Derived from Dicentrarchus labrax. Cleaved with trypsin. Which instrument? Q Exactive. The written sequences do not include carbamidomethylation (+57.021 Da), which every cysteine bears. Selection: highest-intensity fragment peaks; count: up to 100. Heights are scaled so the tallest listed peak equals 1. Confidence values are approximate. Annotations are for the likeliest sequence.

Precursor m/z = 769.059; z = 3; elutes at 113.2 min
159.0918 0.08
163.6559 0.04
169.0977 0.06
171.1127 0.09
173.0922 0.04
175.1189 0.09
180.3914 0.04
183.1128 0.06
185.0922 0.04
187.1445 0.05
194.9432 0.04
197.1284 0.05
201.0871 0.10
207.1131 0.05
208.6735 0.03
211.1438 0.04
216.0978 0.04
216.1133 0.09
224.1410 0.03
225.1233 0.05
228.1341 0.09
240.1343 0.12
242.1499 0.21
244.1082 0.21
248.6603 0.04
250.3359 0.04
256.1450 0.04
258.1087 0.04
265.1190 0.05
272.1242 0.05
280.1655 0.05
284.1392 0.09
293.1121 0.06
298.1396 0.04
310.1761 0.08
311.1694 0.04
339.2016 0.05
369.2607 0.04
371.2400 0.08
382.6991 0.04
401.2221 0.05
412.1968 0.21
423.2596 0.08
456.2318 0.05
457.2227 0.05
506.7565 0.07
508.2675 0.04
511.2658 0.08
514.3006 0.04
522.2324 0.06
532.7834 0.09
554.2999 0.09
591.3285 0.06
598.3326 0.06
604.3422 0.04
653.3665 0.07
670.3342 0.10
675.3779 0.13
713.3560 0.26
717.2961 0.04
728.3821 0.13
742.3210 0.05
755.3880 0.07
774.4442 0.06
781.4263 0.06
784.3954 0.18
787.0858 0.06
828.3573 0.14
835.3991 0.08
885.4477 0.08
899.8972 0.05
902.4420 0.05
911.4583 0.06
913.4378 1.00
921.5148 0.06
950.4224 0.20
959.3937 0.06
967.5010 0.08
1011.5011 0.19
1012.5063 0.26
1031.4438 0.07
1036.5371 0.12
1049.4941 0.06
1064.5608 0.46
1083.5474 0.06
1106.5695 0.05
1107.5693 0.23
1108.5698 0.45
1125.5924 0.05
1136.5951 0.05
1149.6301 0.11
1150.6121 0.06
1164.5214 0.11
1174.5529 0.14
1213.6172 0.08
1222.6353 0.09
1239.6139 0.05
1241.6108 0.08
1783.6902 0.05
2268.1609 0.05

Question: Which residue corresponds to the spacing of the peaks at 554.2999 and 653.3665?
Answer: They sit 99.0666 apart, and that matches valine (V) (residue mass 99.0684).

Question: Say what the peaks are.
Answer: 913.4378 [b(9)] | 1064.5608 [y(8)] | 713.3560 [b(7)] | 1012.5063 [b(10)] | 412.1968 [internal-PWQ] | 784.3954 [b(8)] | 554.2999 [y(4)] | 1222.6353 [y(10)] | 532.7834 [y(8)²⁺] | 967.5010 [y(7)] | 423.2596 [y(3)] | 511.2658 [internal-PWQV] | 1213.6172 [a(13)] | 1241.6108 [b(13)] | 310.1761 [y(2)] | 885.4477 [a(9)] | 159.0918 [immonium W] | 755.3880 [internal-PWQVML] | 506.7565 [b(10)²⁺] | 653.3665 [y(5)] | 781.4263 [y(6)] | 1083.5474 [b(11)] | 598.3326 [b(6)] | 457.2227 [b(9)²⁺] | 369.2607 [b(3)]

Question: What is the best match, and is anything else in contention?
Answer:
  RIVGGDDAEVASAPWQVMLYK, high, 99%

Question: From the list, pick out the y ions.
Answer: y2, y3, y4, y5, y6, y7, y8 and y10.

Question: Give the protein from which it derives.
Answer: Prothrombin (f2, A0A8C4GZK5), residues 357 to 377.